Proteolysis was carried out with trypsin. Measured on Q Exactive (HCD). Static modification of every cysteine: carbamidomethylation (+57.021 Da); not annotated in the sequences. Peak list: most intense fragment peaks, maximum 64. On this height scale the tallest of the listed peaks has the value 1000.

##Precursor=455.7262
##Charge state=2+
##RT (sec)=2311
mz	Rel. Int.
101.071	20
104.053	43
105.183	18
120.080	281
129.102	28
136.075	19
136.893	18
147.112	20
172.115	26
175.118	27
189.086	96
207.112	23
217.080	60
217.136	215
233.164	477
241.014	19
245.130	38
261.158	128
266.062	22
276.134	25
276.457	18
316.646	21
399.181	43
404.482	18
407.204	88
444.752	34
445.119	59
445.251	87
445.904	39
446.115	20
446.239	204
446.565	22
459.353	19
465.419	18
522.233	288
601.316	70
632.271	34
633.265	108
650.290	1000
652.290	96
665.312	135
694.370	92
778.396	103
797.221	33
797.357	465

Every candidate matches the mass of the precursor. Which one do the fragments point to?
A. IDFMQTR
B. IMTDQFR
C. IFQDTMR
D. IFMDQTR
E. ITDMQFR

Answer: C
Matching b and y ions: 3 for A, 4 for B, 7 for C, 5 for D and 3 for E.

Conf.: very strong
Identified fragments: y1 at 175.12, y3 at 407.20, y4 at 522.23, y5 at 650.29, y6 at 797.36, y6^2+ at 399.18, b2 at 261.16, y5-NH3 at 633.27, y5-H2O^2+ at 316.65, a2 at 233.16, internal DT-CO at 189.09, internal DT at 217.08, internal FQ at 276.13, imm(Q) at 101.07, imm(M) at 104.05, imm(F) at 120.08